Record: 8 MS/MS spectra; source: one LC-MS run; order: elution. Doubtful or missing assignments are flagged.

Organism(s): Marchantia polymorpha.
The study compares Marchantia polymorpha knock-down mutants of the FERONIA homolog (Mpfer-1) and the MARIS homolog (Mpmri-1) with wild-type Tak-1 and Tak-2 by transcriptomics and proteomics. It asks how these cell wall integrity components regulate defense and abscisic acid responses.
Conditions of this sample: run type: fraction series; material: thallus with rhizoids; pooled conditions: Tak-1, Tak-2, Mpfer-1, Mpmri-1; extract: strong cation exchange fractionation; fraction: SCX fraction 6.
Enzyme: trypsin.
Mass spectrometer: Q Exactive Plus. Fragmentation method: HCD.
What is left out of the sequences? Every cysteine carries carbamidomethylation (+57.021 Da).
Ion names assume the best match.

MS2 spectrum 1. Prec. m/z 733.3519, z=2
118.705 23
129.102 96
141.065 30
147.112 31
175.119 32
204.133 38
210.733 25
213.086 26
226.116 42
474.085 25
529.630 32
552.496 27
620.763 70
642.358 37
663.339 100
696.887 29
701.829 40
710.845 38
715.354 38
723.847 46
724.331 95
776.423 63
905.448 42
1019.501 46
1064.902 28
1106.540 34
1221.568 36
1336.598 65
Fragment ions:
175.119  y(1)
226.116  b(2)-H2O
663.339  y(6)
723.847  precursor-H2O++
724.331  precursor-NH3++
776.423  y(7)
1019.501  y(9)
1106.540  y(10)
1221.568  y(11)
1336.598  y(12)
First choice: KDDSNELSSVQSR picked at isotope +1
Estimated probability: 0.99
Could also be: nothing close
PTMs: none
Monoisotopic mass: 1463.6852 Da

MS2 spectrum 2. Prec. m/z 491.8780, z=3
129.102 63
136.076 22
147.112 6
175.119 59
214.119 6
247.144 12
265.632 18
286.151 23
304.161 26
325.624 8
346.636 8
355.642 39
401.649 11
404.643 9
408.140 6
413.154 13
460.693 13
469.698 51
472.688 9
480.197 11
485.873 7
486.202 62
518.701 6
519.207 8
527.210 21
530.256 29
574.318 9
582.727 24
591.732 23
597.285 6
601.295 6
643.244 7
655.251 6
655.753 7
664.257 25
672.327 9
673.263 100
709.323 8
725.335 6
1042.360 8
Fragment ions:
136.076  immonium Y
175.119  y(1)
265.632  y(4)++
286.151  y(2)-H2O
304.161  y(2)
401.649  b(6)++
404.643  y(7)-NH3++
408.140  internal YED
413.154  y(7)++
460.693  y(8)-H2O++
469.698  y(8)++
472.688  b(8)++
485.873  precursor-H2O+++
486.202  precursor-NH3+++
518.701  y(9)-NH3++
519.207  b(4)-NH3
527.210  y(9)++
530.256  y(4)
582.727  y(10)-H2O++
591.732  y(10)++
601.295  y(5)
664.257  y(11)-H2O++
672.327  y(6)
673.263  y(11)++
First choice: KYEDIDAAPEER + a calcium ion in place of two protons (+37.947 Da) (site open)
Estimated probability: 0.90
Could also be: nothing close

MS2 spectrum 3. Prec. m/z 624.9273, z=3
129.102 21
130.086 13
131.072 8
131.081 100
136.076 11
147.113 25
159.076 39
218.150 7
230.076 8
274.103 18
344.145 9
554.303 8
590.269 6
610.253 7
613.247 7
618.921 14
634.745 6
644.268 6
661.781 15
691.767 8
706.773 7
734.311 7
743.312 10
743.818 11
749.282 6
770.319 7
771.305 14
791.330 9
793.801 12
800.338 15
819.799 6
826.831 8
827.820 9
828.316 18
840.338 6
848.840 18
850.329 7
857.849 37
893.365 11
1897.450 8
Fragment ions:
129.102  y(1)-H2O
130.086  y(1)-NH3
131.081  a(2)
136.076  immonium Y
147.113  y(1)
159.076  b(2)
218.150  y(2)
230.076  internal DN
274.103  b(3)
618.921  precursor-H2O+++
661.781  y(13)++
706.773  b(14)++
734.311  y(14)-H2O++
743.312  y(14)++
743.818  y(14)++ iso1
771.305  b(15)++
791.330  b(8)-NH3
800.338  y(15)++
819.799  b(16)-NH3++
828.316  b(16)++
848.840  y(16)-H2O++
857.849  y(16)++
893.365  y(17)++
First choice: SADNYSGLGATHAEENAK with a calcium ion in place of two protons (+37.947 Da) (unlocalised)
Estimated probability: 0.90
Could also be: nothing close

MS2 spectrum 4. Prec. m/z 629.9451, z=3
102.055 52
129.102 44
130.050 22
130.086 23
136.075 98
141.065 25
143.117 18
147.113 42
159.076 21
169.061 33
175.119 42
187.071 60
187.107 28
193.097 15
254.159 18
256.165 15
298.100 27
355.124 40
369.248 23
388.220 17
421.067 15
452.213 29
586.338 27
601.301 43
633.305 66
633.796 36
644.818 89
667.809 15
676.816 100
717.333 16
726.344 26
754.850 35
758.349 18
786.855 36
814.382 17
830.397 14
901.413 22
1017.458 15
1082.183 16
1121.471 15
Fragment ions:
102.055  a(1)
129.102  y(1)-H2O
130.086  y(1)-NH3
136.075  immonium Y
147.113  y(1)
159.076  a(2)
169.061  b(2)-H2O
187.071  b(2)
254.159  internal PR
298.100  b(3)-H2O
355.124  b(4)-H2O
388.220  y(4)-CH4SO
452.213  y(4)
601.301  y(12)-CH4SO++
633.305  y(12)++
644.818  y(13)-CH4SO++
667.809  y(13)-H2O++
676.816  y(13)++
726.344  y(14)-CH4SO++
758.349  y(14)++
786.855  y(15)++
First choice: EGEGYSPRPGGSFN[+0.9840]SAM[+15.9949]K
Estimated probability: 0.80
Could also be: something else, 0.20

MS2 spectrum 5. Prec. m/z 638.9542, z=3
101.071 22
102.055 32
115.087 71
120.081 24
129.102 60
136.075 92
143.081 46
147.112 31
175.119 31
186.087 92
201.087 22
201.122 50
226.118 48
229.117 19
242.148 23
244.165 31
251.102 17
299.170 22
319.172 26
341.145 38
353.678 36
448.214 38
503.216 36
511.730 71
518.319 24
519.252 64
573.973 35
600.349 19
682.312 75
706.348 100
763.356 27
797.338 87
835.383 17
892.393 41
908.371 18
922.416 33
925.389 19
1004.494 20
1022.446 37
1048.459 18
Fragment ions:
101.071  immonium Q
102.055  immonium E
136.075  immonium Y
175.119  y(1)
201.087  internal AE
226.118  internal PQ
319.172  y(3)
341.145  internal PQD
448.214  y(4)
503.216  y(9)-NH3++
511.730  y(9)++
519.252  y(5)
682.312  y(6)
763.356  b(7)
797.338  y(7)
892.393  b(8)
908.371  y(8)-NH3
925.389  y(8)
1022.446  y(9)
First choice: VKAEGDYEPQDYAEGSR picked at isotope +1
Estimated probability: 0.99
Could also be: nothing close
PTMs: none
Monoisotopic mass: 1912.8439 Da

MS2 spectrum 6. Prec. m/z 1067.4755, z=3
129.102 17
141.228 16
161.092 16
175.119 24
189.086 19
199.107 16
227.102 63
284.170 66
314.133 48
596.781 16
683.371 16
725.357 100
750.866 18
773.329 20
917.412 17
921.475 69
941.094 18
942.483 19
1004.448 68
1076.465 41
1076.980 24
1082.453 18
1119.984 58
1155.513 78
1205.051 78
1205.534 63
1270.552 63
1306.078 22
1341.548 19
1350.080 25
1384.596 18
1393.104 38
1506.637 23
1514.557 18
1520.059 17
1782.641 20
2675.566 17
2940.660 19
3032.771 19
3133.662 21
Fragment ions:
129.102  y(1)-H2O
161.092  a(2)
189.086  b(2)
199.107  internal PE-CO
227.102  internal PE
284.170  y(2)
314.133  internal SPE
725.357  y(6)
750.866  y(13)++
917.412  y(16)++
921.475  y(8)
1004.448  y(28)+++
1076.465  y(19)++
1119.984  y(20)++
1155.513  y(21)++
1205.051  y(22)++
1270.552  y(23)++
1306.078  y(24)++
1384.596  y(26)-NH3++
1393.104  y(26)++
First choice: TSPESSAMVASGNFSMDNHNDVPVPQTDHK picked at isotope +1
Estimated probability: 0.90
Could also be: nothing close
PTMs: none
Monoisotopic mass: 3198.3982 Da

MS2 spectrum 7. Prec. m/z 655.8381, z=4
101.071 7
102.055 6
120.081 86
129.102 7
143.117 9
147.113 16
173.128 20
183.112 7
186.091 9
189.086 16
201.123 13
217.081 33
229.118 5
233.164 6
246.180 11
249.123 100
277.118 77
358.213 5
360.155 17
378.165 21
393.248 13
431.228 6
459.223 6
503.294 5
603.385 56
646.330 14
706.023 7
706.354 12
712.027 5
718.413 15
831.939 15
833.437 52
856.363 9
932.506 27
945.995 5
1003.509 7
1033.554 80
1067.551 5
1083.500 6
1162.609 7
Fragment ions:
101.071  immonium Q
102.055  immonium E
129.102  y(1)-H2O
147.113  y(1)
189.086  a(2)
217.081  b(2)
712.027  y(19)+++
831.939  y(15)++
945.995  y(17)++
1003.509  y(18)++
First choice: SEVGIQDDLGADKLTM[+15.9949]QALDKVEK picked at isotope +1
Estimated probability: 0.90
Could also be: nothing close
PTMs: oxidation on M16
Monoisotopic mass: 2618.3109 Da

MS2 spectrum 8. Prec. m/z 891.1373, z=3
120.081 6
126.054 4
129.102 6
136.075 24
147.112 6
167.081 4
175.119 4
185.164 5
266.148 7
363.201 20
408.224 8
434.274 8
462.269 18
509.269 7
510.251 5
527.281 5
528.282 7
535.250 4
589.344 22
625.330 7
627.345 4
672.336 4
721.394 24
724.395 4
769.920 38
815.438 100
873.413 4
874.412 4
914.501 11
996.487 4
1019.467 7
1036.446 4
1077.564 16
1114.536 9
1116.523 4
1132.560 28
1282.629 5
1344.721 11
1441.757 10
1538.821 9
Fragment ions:
120.081  immonium F
136.075  immonium Y
175.119  y(1)
266.148  internal PPA
363.201  internal PPPA
408.224  y(7)++
462.269  internal PPPAV
509.269  b(5)-H2O
510.251  b(5)-NH3
527.281  b(5)
528.282  internal PPAVY
589.344  y(5)
625.330  internal PPPAVY
627.345  internal PPAVYV
672.336  b(6)-H2O
721.394  y(13)++
769.920  y(14)++
815.438  y(7)
873.413  b(9)-H2O
874.412  b(9)-H2O iso1
914.501  y(8)
1019.467  b(10)
1077.564  y(9)
1114.536  b(11)-H2O
1132.560  b(11)
1344.721  y(12)
1441.757  y(13)
1538.821  y(14)
First choice: ELANVYSGGQLPPPAVYVPEPIFGR picked at isotope +1
Estimated probability: 0.90
Could also be: nothing close
PTMs: none
Monoisotopic mass: 2669.3853 Da